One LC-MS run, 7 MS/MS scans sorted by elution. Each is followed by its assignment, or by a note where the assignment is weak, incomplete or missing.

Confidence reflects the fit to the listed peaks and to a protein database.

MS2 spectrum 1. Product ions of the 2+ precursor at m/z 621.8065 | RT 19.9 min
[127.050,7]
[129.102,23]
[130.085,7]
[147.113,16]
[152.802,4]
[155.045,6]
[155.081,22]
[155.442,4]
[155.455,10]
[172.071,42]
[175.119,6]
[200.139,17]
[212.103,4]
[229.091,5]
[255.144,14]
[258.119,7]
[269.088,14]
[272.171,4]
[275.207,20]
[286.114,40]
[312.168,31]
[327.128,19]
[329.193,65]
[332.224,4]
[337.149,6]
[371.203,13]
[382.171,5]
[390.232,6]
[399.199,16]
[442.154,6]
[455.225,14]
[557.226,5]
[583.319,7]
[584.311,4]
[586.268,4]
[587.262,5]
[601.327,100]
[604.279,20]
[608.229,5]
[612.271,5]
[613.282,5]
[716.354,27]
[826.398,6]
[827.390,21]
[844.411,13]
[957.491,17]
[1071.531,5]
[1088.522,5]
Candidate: GNNLQDPNN[Deamidated]KK - strong
Peak annotations: y5 (601.327), b2 (172.071), b3 (286.114), y6 (716.354), y1-H2O (129.102), y7-NH3 (827.390), y2 (275.207), internal-DPN (327.128), y8 (957.491), b4 (399.199), y1 (147.113), internal-PNN[Deamidated]K (455.225), b3-NH3 (269.088), y7 (844.411), a4 (371.203), y1-NH3 (130.085), a3 (258.119), y7-H2O (826.398), internal-DPNN[Deamidated] (442.154), b2-NH3 (155.045), y3 (390.232), y9 (1071.531), prec-NH3²⁺ (613.282), b4-NH3 (382.171), internal-NN (229.091), internal-PN (212.103)

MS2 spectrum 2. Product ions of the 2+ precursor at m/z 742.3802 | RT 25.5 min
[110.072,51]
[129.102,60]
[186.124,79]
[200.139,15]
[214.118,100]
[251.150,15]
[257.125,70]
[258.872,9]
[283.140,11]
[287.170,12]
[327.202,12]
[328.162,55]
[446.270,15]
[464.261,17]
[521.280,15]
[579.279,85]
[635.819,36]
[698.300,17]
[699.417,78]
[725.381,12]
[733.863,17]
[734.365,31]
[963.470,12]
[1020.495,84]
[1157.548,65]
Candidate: no reliable match

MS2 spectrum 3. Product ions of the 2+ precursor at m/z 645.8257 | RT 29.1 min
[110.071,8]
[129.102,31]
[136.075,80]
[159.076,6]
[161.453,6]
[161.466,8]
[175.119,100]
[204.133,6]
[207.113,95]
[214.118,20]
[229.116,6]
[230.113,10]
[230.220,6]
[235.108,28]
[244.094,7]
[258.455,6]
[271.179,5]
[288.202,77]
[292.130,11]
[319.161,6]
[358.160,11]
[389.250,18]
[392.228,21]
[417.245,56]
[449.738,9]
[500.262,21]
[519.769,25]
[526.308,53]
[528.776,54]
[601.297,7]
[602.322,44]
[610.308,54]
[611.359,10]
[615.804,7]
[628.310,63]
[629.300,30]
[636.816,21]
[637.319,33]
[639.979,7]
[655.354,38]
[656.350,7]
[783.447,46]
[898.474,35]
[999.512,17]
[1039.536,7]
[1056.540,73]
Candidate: no reliable match

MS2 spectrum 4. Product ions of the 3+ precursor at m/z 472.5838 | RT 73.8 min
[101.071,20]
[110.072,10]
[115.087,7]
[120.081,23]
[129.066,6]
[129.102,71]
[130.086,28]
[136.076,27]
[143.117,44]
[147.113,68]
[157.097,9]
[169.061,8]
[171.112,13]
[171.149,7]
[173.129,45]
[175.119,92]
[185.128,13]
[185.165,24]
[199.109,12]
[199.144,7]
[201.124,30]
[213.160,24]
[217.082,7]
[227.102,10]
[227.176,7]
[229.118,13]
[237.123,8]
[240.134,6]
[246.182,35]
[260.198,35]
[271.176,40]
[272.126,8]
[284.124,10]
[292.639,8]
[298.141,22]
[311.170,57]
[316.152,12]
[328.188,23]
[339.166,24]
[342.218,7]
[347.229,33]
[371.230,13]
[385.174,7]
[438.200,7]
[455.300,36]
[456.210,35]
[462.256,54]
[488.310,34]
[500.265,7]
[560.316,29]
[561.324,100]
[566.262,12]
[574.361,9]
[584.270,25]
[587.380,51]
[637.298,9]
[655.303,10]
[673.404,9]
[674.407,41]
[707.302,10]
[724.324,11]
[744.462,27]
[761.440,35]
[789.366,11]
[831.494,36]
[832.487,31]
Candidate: unknown

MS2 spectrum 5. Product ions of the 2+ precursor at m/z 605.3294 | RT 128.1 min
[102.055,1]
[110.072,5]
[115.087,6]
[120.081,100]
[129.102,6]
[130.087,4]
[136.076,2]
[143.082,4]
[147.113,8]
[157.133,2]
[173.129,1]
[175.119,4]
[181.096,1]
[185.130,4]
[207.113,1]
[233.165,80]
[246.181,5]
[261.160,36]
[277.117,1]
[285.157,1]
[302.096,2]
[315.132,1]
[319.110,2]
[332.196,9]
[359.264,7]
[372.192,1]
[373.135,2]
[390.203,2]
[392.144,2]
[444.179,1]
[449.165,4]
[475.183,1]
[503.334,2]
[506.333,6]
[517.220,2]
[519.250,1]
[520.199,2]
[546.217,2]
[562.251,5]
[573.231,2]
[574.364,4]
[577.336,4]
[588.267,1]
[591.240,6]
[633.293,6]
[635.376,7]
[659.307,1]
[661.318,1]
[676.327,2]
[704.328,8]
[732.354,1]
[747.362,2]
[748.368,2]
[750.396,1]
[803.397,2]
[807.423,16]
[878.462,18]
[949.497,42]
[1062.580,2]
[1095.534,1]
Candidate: not identified

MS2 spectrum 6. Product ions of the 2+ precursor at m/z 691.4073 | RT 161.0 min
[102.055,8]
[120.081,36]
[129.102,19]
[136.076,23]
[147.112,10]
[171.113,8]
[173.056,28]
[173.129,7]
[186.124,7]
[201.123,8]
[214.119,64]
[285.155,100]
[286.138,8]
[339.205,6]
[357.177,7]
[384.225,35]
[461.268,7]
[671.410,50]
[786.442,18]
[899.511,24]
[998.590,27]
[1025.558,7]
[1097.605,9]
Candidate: [Carbamyl]-AVAVVIDPIQSVK - strong
Peak annotations: b3 (285.155), b2 (214.119), y6 (671.410), b4 (384.225), y9 (998.590), y8 (899.511), y1-H2O (129.102), y7 (786.442), y1 (147.112), internal-VA (171.113), y4 (461.268), a2 (186.124), internal-PIQ (339.205)

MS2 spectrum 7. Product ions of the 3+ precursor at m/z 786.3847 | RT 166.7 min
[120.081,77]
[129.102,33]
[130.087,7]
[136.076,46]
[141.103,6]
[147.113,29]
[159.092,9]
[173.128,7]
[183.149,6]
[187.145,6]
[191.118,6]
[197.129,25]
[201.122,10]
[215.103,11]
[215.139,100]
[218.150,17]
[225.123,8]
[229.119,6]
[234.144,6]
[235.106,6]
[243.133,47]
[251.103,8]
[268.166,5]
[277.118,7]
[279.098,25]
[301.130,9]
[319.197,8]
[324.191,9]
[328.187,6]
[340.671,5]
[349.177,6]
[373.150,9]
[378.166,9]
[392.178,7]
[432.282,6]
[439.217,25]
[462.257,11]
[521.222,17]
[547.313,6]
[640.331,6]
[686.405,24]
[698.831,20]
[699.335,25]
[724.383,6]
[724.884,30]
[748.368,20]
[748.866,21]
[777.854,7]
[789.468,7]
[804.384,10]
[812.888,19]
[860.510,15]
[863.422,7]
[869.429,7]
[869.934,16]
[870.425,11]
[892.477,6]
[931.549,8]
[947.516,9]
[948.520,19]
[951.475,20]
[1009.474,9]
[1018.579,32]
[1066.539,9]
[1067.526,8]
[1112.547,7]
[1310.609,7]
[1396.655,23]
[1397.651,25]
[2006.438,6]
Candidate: not identified

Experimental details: Protease: trypsin. Measurements were performed with Q Exactive as the instrument.